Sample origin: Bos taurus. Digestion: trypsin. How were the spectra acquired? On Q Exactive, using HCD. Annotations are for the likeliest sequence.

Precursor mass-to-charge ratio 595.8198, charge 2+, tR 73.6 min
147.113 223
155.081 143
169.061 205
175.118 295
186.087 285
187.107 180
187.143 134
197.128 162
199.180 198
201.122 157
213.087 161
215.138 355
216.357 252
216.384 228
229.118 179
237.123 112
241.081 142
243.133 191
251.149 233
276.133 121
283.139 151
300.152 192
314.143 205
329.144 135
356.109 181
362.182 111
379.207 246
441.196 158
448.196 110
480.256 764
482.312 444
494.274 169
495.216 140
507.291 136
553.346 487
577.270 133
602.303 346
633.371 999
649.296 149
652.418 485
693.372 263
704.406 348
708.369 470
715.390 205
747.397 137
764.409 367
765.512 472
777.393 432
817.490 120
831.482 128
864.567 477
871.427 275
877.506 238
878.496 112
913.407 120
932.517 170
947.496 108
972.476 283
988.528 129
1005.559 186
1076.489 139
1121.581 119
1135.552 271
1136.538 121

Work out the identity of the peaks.
- 147.113: y1 +K
- 507.291: y4 +NFV
- 693.372: y5 +W
- 764.409: y6 +A
- 877.506: y7 +L
- 1005.559: y8 +Q
- 186.087: b2 +GQ
- 314.143: b3 +Q
- 988.528: y8-17
- 169.061: b2-17
- 480.256: b5-18
- 448.196: WNF internal

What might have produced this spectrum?
GQQLAWNFVK
Match probability: 0.99

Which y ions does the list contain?
y1, y4, y5, y6, y7 and y8.

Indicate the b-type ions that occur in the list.
b2 and b3.

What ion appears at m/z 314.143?
mz=314.143; ion=b3; description=the first 3 residues (GQQ), charge 1+